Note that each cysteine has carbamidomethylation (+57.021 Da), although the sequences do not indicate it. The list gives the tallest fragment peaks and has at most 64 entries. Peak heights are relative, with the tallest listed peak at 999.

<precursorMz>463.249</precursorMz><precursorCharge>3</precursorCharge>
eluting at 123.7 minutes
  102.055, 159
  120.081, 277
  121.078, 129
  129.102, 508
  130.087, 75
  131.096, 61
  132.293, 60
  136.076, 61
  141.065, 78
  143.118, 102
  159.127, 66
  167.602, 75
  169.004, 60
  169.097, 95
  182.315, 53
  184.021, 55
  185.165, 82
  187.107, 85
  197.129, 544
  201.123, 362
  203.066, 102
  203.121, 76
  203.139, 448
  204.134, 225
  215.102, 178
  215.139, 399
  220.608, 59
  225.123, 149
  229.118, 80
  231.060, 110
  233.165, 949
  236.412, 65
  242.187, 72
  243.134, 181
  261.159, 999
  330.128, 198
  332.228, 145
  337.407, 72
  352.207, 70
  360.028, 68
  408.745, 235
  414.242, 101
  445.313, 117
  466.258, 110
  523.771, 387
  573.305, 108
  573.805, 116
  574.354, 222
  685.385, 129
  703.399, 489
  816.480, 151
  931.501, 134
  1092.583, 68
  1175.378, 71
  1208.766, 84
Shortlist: {"ELVDDIEELKGK": "99%"}
Mods: none
Molecular formula: C60H102N14O23
Theoretical neutral mass: 1386.7242 Da
Share of listed intensity explained: 43%
Cleavages seen: 9 of 11
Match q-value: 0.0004
From protein: Cyanobacterial aminoacyl-tRNA synthetase CAAD domain-containing protein (LOC112286070, A0A2K1K7R8)
Observed mass: 1386.725 Da
Ions assigned:
* 129.10 = y1-H2O
* 703.40 = y6
* 215.14 = a2
* 523.77 = y9++
* 408.75 = y7++
* 204.13 = y2
* 574.35 = y5
* 330.13 = int. VDD
* 243.13 = b2
* 102.06 = a1
* 816.48 = y7
* 225.12 = b2-H2O
* 332.23 = y3
* 931.50 = y8
* 685.39 = y6-H2O
* 445.31 = y4
* 573.81 = y10++ iso1
* 466.26 = y8++
* 573.31 = y10++
* 187.11 = y2-NH3
* 130.09 = y1-NH3
* 352.21 = y6++

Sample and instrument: Sample species: Physcomitrium patens. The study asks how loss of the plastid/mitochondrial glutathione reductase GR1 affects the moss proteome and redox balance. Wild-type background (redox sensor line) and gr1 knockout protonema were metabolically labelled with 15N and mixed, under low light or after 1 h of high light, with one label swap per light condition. Digestion: trypsin. The instrument in this experiment was Q Exactive; ions were fragmented by HCD.